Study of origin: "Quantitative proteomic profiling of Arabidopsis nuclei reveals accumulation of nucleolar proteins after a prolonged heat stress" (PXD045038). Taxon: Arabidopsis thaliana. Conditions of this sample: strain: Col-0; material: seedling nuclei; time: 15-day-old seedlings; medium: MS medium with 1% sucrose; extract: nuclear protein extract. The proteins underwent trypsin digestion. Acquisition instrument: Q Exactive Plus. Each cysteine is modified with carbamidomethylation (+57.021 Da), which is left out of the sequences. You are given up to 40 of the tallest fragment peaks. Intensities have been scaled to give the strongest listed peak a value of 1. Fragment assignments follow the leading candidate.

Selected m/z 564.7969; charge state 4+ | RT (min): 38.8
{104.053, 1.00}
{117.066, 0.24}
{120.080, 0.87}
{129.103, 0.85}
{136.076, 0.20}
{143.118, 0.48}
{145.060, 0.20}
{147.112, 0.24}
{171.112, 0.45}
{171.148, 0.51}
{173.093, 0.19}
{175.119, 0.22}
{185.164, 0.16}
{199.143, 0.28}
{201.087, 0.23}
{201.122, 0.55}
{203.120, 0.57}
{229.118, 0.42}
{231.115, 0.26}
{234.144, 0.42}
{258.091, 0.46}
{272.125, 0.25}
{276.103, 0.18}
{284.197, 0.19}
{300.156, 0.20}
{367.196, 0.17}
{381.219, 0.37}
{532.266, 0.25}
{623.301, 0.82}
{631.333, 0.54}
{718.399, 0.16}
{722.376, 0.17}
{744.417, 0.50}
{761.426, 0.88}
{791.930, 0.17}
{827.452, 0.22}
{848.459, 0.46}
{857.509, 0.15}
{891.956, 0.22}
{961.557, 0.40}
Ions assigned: [(104.053, "immonium M"), (120.080, "immonium F"), (129.103, "y1-H2O"), (623.301, "y5"), (258.091, "b3-H2O"), (234.144, "y2"), (147.112, "y1"), (117.066, "a2"), (891.956, "y16^2"), (827.452, "y15^2"), (145.060, "b2"), (300.156, "int. VEA"), (136.076, "immonium Y"), (173.093, "y3-H2O^2"), (276.103, "b3"), (791.930, "y14^2"), (722.376, "y6"), (718.399, "y13^2")]
Best match: GSMVVEAFAGKDTLKVPYESK, probability 0.99
Theoretical neutral mass: 2255.1508 Da
Error: +3.4 ppm
Bonds covered: 10 of 20
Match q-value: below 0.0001
Neutral mass: 2255.158 Da